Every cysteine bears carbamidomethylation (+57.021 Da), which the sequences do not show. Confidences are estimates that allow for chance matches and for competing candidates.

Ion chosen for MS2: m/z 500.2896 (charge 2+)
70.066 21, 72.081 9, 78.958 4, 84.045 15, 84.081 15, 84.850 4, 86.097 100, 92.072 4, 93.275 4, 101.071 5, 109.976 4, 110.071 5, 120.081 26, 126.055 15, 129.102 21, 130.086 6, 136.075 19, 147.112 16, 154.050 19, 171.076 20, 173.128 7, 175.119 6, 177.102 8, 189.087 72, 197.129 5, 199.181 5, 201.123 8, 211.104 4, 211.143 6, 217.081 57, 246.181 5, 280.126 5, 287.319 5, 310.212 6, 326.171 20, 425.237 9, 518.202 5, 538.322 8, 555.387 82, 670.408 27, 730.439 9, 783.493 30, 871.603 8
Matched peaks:
- y1+, 147.112
- y2+, 246.181
- y5+, 555.387
- y6+, 670.408
- y7+, 783.493
- b2+, 217.081
- y1-H2O+, 129.102
- y1-NH3+, 130.086
- a2+, 189.087
- int(PL), 211.143
- int(PLV), 310.212
- int(IDP), 326.171
- int(DPLV), 425.237
- immonium P, 70.066
- immonium V, 72.081
- immonium E-H2O, 84.045
- immonium K-NH3, 84.081
- immonium L/I, 86.097
Leading candidate: SEIDPLVVK, 0.99
Molecular formula: C45H78N10O15; Monoisotopic mass: 998.5648 Da; Mass error: -0.2 ppm; Cleavages seen: 5 of 8; Measured neutral mass: 998.565 Da; Order taken from the database: S1-E2, P5-V7

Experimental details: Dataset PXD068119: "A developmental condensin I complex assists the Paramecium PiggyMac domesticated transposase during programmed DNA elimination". This sample is of Paramecium tetraurelia origin. enzyme=trypsin. The spectra were recorded on timsTOF Pro 2.